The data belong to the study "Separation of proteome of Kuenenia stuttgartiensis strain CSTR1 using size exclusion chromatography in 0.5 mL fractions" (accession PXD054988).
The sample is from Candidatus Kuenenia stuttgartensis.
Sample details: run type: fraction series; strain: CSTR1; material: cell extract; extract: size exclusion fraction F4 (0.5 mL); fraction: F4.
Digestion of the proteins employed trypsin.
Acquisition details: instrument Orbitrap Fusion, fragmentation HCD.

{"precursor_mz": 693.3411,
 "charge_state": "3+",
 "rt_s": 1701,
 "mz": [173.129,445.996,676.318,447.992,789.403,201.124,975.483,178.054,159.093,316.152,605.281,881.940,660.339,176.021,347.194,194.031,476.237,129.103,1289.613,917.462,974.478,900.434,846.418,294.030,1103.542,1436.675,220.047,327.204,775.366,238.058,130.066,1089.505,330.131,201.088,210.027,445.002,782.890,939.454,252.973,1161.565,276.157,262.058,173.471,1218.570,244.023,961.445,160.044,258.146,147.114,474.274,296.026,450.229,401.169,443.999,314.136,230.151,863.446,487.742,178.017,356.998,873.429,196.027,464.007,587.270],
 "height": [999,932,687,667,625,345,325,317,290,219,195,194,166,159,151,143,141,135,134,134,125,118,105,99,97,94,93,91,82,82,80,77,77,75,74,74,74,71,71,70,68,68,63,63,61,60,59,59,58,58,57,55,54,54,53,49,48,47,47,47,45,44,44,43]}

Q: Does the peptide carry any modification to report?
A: Modifications to report: none.

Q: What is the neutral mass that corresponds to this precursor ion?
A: In daltons, 2077.001, from (m/z − 1.00728) × 3.

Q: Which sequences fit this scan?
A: {"SLDPTKFADWQIAEEAEK": "confident"}

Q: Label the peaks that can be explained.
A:
129.10: y1-H2O
147.11: y1
159.09: imm(W)
173.13: a2
201.09: int AE
201.12: b2
230.15: int TK
258.15: y2-H2O
276.16: y2
314.14: int DPT
316.15: b3
327.20: int PTK
330.13: int AEE
347.19: y3
401.17: int AEEA
450.23: y8-H2O(2+)
474.27: int PTKF
476.24: y4
587.27: y5-H2O
605.28: y5
660.34: int PTKFAD
676.32: y6
782.89: y13(2+)
873.43: y15-NH3(2+)
881.94: y15(2+)
900.43: y8-NH3
917.46: y8
939.45: y16(2+)
975.48: b9
1103.54: y9
1161.57: b10
1218.57: y10
1289.61: b11
1436.68: y12

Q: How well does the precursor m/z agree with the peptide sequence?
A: Error +0.5 ppm vs. calculated m/z 693.3407.

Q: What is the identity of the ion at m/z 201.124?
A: The signal at m/z 201.124 is annotated b2: the first 2 residues (SL), charge 1+.

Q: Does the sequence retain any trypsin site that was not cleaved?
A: Missed cleavages: 1; C-terminal to K6.

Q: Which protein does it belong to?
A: Formate--tetrahydrofolate ligase (ftsH, Q1PUK7, Kuenenia stuttgartiensis), residues 2 to 19.